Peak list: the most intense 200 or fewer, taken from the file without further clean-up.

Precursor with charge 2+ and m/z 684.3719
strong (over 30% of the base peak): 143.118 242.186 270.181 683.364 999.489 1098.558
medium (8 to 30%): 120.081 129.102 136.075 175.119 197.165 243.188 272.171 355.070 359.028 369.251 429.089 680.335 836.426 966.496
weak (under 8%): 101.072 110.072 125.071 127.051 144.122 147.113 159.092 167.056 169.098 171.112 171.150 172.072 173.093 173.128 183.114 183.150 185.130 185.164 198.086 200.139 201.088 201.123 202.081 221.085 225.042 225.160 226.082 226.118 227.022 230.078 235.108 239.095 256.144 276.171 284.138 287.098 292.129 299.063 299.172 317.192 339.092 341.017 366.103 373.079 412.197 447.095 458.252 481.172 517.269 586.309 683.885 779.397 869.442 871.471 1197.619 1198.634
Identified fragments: a2 at 242.186, y10 at 1098.558, a1 at 143.118, b2 at 270.181, y9 at 999.489, y8 at 836.426, y6 at 680.335, b3 at 369.251, imm Y at 136.075, y1 at 175.119, a2 M+1 at 243.188, y11 at 1197.619, y3 at 317.192, y7 at 779.397, a1 M+1 at 144.122, y5 at 517.269, b1 at 171.112, int. AE at 201.088, int. AE-28 at 173.093, int. YA at 235.108
Peptide matches:
* [+57.0215]-LVVYGVYAEAAR - 85%
Mods: carbamidomethylation on the N-terminus
Elemental formula: C63H98N16O18
Bond coverage: 9 of 11
Protein match: Enoyl reductase (ER) domain-containing protein (BJF96_g212, A0A2J8F1L9)
Observed mass: 1366.729 Da
Residues whose order the peaks leave open: A8-E9

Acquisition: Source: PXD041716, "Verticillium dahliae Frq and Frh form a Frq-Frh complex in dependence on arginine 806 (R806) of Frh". The sample is from Verticillium dahliae JR2. Sample details: strain: JR2; material: mycelium; medium: simulated xylem medium; time: 2 days; extract: GFP pull-down eluate. Protease used: trypsin. Acquisition was done on Q Exactive HF. The peak lists were processed by MaxQuant, which moves fragments of known charge to their 1+ m/z.